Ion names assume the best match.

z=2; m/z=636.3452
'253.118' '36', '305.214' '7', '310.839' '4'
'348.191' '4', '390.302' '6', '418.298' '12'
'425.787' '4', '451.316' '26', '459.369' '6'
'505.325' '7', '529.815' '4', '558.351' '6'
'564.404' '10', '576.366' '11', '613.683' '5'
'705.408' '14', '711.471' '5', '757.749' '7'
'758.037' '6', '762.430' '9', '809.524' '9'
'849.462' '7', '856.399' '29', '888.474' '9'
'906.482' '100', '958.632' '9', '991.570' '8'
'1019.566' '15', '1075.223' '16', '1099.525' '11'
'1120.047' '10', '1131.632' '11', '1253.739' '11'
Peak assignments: 253.12 -> y2; 418.30 -> b1; 505.33 -> b2; 576.37 -> b3; 705.41 -> b4; 762.43 -> b5; 849.46 -> b6; 906.48 -> b7; 1019.57 -> b8; 348.19 -> y3-18; 558.35 -> b3-18; 888.47 -> b7-18; 390.30 -> a1; 991.57 -> a8; 305.21 -> intact tag
Possible sequences:
1) (tmtpro)-ISAEGSGLSF: 99%
Molecular formula: C50[13C]7H91N11[15N]2O19
Calculated monoisotopic mass: 1270.6730 Da
Mass error: +2.3 ppm
Intensity explained: 58%
Neutral mass: 1270.676 Da

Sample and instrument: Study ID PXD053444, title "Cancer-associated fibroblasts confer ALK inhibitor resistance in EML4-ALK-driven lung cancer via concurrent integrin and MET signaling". This sample is of Homo sapiens origin. Sample details: run type: fraction series; extract: whole proteome (no phospho-enrichment); tmt channels: vehicle (DMSO) or ALK inhibitor (AL1), monoculture or coculture with fibroblasts, 4 replicates each; fraction: 13. Protease used: trypsin. The instrument was Q Exactive.